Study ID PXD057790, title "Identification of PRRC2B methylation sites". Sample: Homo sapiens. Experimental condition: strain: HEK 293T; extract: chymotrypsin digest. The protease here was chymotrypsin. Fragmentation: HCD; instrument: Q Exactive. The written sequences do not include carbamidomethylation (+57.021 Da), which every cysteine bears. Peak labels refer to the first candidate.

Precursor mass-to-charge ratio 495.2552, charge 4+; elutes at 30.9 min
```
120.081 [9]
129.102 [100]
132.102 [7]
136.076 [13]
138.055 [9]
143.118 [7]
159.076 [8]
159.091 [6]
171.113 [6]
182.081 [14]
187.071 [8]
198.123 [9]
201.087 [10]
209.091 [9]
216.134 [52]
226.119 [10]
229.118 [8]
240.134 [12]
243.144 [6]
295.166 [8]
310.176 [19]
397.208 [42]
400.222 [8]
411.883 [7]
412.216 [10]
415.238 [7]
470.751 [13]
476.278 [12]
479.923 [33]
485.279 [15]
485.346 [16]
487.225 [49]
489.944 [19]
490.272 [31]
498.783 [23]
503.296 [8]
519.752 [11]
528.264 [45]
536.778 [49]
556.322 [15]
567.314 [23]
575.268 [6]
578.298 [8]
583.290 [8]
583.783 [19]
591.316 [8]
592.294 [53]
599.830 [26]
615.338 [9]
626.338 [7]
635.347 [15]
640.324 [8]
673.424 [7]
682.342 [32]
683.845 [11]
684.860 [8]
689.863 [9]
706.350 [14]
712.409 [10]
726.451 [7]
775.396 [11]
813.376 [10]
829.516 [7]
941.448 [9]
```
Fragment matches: 182.081 = y1 +Y, 310.176 = y2 +K, 397.208 = y3 +S, 567.314 = y5 +AV, 682.342 = y6 +D, 583.783 = y10++, 775.396 = y13++ +RLN, 243.144 = b2 +NK, 470.751 = b8++, 528.264 = b9++ +D, 592.294 = b10++ +Q, 706.350 = b12++ +LD, 575.268 = y10-NH3++, 226.119 = b2-NH3, 583.290 = b10-H2O++, 640.324 = b11-NH3++, 136.076 = Imm-Y
Leading candidate: NKGERLNQDQLDAVSKY
Confidence: 0.99
Bond coverage: 11 of 16; Organism: Homo sapiens; Neutral mass: 1976.992 Da; Stretches of unproven order: N1-K2, G3-E4, R5-N7, A13-V14